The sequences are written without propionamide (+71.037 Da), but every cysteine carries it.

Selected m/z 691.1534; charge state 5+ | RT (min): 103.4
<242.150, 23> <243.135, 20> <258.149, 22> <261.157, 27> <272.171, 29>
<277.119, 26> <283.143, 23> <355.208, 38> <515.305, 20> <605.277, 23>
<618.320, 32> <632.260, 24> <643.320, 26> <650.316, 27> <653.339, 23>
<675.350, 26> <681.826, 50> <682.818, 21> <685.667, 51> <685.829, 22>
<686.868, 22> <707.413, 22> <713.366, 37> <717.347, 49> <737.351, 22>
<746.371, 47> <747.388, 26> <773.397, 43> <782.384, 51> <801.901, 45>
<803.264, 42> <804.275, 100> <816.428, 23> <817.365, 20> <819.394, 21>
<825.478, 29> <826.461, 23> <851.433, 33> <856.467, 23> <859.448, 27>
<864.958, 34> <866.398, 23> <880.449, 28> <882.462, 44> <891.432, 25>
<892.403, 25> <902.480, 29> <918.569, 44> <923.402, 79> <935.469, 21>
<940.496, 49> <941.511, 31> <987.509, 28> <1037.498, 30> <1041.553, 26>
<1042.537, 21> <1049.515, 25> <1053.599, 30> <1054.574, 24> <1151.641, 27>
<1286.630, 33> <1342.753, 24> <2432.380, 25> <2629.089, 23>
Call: FQSAAIGALQEASEAYLVGLFEDTNLCAIHAK
P(correct): 0.90
Other contenders: n/a
PTMs: only the fixed ones
Molecular formula: C154H239N39O49S
Monoisotopic mass: 3450.7130 Da
Explained intensity: 24%
Backbone bonds with an ion: 13 of 31
Protein: Histone H3.3 (H3-3A, P84243)
Species: Homo sapiens
Order not shown by the fragments: F1-I6, L9-Q10, E11-L17, L20-F21, E22-D23, C27-I29, H30-K32
Fragment ions:
<242.150, 23>(int. AIG) <243.135, 20>(unknown) <258.149, 22>(unknown) <261.157, 27>(unknown) <272.171, 29>(unknown)
<277.119, 26>(unknown) <283.143, 23>(unknown) <355.208, 38>(y3) <515.305, 20>(unknown) <605.277, 23>(unknown)
<618.320, 32>(b6) <632.260, 24>(unknown) <643.320, 26>(y11^2) <650.316, 27>(unknown) <653.339, 23>(unknown)
<675.350, 26>(b7) <681.826, 50>(unknown) <682.818, 21>(unknown) <685.667, 51>(unknown) <685.829, 22>(unknown)
<686.868, 22>(unknown) <707.413, 22>(unknown) <713.366, 37>(y6) <717.347, 49>(unknown) <737.351, 22>(unknown)
<746.371, 47>(b8) <747.388, 26>(unknown) <773.397, 43>(y13^2) <782.384, 51>(unknown) <801.901, 45>(y14^2)
<803.264, 42>(unknown) <804.275, 100>(unknown) <816.428, 23>(unknown) <817.365, 20>(unknown) <819.394, 21>(unknown)
<825.478, 29>(unknown) <826.461, 23>(y7) <851.433, 33>(y15^2) <856.467, 23>(unknown) <859.448, 27>(unknown)
<864.958, 34>(unknown) <866.398, 23>(unknown) <880.449, 28>(unknown) <882.462, 44>(unknown) <891.432, 25>(unknown)
<892.403, 25>(unknown) <902.480, 29>(unknown) <918.569, 44>(unknown) <923.402, 79>(unknown) <935.469, 21>(unknown)
<940.496, 49>(y8) <941.511, 31>(unknown) <987.509, 28>(b10) <1037.498, 30>(unknown) <1041.553, 26>(y9)
<1042.537, 21>(unknown) <1049.515, 25>(unknown) <1053.599, 30>(unknown) <1054.574, 24>(unknown) <1151.641, 27>(unknown)
<1286.630, 33>(unknown) <1342.753, 24>(unknown) <2432.380, 25>(unknown) <2629.089, 23>(unknown)

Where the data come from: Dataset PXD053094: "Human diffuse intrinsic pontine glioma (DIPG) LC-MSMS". Source organism: Homo sapiens. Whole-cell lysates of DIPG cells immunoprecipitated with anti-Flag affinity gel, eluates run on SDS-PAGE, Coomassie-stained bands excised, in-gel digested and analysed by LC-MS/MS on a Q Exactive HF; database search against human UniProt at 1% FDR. The sample: material: anti-Flag immunoprecipitate from whole-cell lysate; extract: Flag affinity pull-down, SDS-PAGE gel bands. The sample was digested using trypsin. Setup: Q Exactive HF, HCD.